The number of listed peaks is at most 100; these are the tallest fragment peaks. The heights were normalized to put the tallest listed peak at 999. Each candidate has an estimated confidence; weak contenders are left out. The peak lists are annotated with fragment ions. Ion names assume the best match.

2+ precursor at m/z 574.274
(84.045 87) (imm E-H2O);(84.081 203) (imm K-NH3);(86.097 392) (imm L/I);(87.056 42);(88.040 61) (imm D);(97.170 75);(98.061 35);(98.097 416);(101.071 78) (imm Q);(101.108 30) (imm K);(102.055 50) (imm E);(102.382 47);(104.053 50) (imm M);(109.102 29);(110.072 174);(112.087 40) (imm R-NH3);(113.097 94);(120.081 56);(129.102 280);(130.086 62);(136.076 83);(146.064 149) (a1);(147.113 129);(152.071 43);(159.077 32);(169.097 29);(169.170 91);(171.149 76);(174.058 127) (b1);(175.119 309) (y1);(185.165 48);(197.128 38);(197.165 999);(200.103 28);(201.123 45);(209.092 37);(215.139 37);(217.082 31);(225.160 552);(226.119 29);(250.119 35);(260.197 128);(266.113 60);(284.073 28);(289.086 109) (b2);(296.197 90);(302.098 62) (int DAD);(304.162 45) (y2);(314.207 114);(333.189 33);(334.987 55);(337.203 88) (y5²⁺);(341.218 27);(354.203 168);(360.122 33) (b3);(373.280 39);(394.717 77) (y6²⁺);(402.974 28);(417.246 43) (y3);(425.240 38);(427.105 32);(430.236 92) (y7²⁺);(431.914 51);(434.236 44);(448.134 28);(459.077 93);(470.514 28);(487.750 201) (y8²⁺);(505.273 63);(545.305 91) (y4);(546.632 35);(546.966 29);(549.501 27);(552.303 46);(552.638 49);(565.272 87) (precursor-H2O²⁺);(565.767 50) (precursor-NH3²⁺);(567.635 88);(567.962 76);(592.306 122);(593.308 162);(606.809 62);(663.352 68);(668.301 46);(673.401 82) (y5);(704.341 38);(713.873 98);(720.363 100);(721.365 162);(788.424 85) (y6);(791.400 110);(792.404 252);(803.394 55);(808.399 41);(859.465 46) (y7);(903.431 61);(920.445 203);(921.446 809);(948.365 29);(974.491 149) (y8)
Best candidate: (ac)-MDADKQLER - secure, 99%
Modified residues: acetylation on the N-terminus
Calculated monoisotopic mass: 1146.5339 Da
Explained intensity: 28%
Bond coverage: 8 of 8
Taxon: Drosophila melanogaster
Precursor neutral mass: 1146.533 Da
Order taken from the database: none

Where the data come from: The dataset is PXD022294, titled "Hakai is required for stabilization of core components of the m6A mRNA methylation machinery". The sample comes from Drosophila melanogaster. Conditions of this sample: strain: S2R+; material: cells; genotype: control knockdown (lacZ dsRNA). The protease here was trypsin. Which instrument and fragmentation? Q Exactive Plus and HCD.